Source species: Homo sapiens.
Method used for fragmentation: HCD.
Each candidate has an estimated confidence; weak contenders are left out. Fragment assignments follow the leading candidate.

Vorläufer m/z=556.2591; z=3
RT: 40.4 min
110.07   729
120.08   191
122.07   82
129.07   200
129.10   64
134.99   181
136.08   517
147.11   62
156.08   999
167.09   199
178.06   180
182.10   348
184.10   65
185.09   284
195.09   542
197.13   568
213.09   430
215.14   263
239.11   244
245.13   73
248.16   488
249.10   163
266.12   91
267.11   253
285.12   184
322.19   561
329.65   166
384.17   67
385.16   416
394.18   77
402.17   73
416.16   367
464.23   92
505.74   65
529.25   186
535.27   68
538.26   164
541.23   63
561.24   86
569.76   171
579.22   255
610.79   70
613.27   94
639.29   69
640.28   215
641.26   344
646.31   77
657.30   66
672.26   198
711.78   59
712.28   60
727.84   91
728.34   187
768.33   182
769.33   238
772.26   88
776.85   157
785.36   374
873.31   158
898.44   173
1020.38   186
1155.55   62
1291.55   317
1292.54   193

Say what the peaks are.
y(1) 156.08, y(2) 285.12, y(3) 416.16, y(4) 529.25, y(5) 657.30, y(6) 785.36, y(7) 898.44, y(10) 2+ 610.79, y(11) 2+ 646.31, y(12) 2+ 727.84, b(2) 213.09, b(6) 641.26, b(7) 769.33, b(7) 2+ 385.16, b(9) 2+ 505.74, b(10) 2+ 569.76, y(2)-H2O 267.11, y(5)-H2O 639.29, y(5)-NH3 640.28, y(6)-NH3 768.33, y(13)-NH3 2+ 776.85, b(10)-NH3 2+ 561.24, a(2) 185.09, a(6) 613.27, internal AG 129.07, internal GH-CO 167.09, internal GH 195.09, internal HQ 266.12, internal AGHQ 394.18, imm(H) 110.07, imm(Y) 136.08

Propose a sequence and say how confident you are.
PDYAGHQLQQIMEH
Estimated confidence: confident

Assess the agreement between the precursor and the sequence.
Calc. m/z 556.2596, error -0.9 ppm.

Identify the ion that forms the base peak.
The peak at m/z 156.08 is the ion y(1), which here means the last residue (H), charge 1+.

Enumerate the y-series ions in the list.
y1, y2, y3, y4, y5, y6, y7, y10, y11 and y12.